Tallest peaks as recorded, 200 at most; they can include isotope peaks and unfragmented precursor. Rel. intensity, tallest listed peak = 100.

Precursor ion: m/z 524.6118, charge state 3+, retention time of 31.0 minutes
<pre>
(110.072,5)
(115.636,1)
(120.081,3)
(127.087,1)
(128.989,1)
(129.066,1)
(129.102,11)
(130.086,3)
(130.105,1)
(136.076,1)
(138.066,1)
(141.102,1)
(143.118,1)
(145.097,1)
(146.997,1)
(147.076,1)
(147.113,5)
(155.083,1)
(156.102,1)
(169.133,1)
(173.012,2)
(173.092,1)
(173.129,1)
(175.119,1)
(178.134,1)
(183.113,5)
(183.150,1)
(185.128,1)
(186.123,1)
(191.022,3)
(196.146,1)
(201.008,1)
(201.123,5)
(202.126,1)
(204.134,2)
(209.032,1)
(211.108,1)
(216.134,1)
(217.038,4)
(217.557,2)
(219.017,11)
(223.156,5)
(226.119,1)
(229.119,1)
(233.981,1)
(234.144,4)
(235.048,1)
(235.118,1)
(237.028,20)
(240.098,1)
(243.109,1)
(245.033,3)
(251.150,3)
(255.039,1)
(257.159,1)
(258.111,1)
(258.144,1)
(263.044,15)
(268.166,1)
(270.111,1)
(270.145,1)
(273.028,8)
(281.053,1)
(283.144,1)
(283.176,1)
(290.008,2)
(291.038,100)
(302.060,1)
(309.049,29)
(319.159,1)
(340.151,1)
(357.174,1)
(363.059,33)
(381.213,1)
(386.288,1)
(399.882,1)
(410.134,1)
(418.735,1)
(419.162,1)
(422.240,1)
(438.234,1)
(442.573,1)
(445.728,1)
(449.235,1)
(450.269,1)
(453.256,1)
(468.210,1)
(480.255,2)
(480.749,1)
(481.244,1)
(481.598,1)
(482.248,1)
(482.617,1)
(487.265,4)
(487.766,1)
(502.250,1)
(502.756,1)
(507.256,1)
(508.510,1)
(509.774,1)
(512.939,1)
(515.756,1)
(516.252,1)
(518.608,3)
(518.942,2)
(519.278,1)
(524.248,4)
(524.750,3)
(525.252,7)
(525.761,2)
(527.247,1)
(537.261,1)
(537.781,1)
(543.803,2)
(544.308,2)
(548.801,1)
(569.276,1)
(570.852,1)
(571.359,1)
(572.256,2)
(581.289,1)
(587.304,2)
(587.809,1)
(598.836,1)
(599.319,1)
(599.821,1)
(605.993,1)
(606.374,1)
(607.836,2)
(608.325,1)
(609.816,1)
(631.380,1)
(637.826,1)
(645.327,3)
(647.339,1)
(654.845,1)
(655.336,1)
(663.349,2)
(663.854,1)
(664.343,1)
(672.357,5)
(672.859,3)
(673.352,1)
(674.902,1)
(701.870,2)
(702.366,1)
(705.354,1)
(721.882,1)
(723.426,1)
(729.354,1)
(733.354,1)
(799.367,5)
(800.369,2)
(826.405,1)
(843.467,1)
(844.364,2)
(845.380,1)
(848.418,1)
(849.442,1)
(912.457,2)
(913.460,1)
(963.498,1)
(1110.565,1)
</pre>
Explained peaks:
110.072 immonium H
120.081 immonium F
129.102 y(1)-H2O
130.086 y(1)-NH3
130.105 y(1)-H2O iso1
147.113 y(1)
201.123 a(2)
202.126 a(2) iso1
211.108 b(2)-H2O
216.134 y(2)-H2O
229.119 b(2)
234.144 y(2)
340.151 b(3)-H2O
381.213 y(3)
418.735 y(7)++
468.210 b(4)-H2O
481.598 y(12)+++
487.265 y(8)++
487.766 y(8)++ iso1
502.250 b(8)-H2O++
502.756 b(8)-H2O++ iso1
518.608 precursor-H2O+++
518.942 precursor-H2O+++ iso1
519.278 precursor-H2O+++ iso2
543.803 y(9)++
544.308 y(9)++ iso1
581.289 b(5)-H2O
587.304 b(10)-H2O++
587.809 b(10)-H2O++ iso1
598.836 y(10)-H2O++
599.319 y(10)-NH3++
599.821 y(10)-NH3++ iso1
607.836 y(10)++
663.349 y(11)-H2O++
663.854 y(11)-H2O++ iso1
672.357 y(11)++
672.859 y(11)++ iso1
Suggested sequence: EVEQIHREVAFSK
P(correct): 90%
PTMs: none
Molecular formula: C69H110N20O22
Mass error: +2.0 ppm
Bond coverage: 9 of 12
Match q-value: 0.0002
Taxon: Mus musculus
Neutral mass: 1570.814 Da

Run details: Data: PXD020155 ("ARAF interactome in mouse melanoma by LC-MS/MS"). Derived from Mus musculus. Sample details: strain: NRAS-mutated mouse melanoma cells; material: cultured melanoma cells; medium: HAM F-12 with 10% fetal bovine serum; extract: anti-ARAF immunoprecipitation, on-bead tryptic digest. Proteolysis was carried out with trypsin. Spectra were acquired by HCD fragmentation; the instrument was Q Exactive HF-X.